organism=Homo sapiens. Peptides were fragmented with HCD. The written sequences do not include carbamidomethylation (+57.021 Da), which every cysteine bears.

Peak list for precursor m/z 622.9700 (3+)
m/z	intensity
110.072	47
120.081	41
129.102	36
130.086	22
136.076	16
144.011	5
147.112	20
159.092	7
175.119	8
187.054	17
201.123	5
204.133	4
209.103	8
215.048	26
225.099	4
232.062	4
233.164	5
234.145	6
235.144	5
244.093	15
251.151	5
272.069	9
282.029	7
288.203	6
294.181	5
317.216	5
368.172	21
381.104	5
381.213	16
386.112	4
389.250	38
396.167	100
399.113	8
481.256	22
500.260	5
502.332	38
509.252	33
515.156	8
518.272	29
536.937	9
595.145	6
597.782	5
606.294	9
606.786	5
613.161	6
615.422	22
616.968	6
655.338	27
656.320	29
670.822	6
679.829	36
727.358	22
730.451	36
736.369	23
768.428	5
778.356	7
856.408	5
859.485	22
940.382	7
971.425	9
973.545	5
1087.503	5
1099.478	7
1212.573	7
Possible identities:
1. [Gln->pyro-Glu]-QFHIFAEDQLHHSFK 99%
Formula: C88H119N23O23
Error: +1.7 ppm
Matched intensity: 64%
Bond coverage: 13 of 14
Source protein: Glucoside xylosyltransferase 1 (GXYLT1, Q4G148)
Observed mass: 1865.888 Da
Peak labels:
| m/z | ion |
|---|---|
| 110.072 | immonium H |
| 120.081 | immonium F |
| 129.102 | y(1)-H2O |
| 130.086 | y(1)-NH3 |
| 147.112 | y(1) |
| 225.099 | int HS |
| 244.093 | int DQ |
| 251.151 | int HI |
| 294.181 | y(2) |
| 368.172 | a(3) |
| 381.213 | y(3) |
| 396.167 | b(3) |
| 481.256 | a(4) |
| 500.260 | y(4)-H2O |
| 509.252 | b(4) |
| 518.272 | y(4) |
| 536.937 | y(13)+++ |
| 597.782 | b(10)-H2O++ |
| 606.294 | y(10)++ |
| 606.786 | b(10)++ |
| 616.968 | p-H2O+++ |
| 655.338 | y(5) |
| 656.320 | b(5) |
| 670.822 | y(11)-H2O++ |
| 679.829 | y(11)++ |
| 727.358 | b(6) |
| 736.369 | y(12)++ |
| 778.356 | b(13)-H2O++ |
| 856.408 | b(7) |
| 971.425 | b(8) |
| 1099.478 | b(9) |
| 1212.573 | b(10) |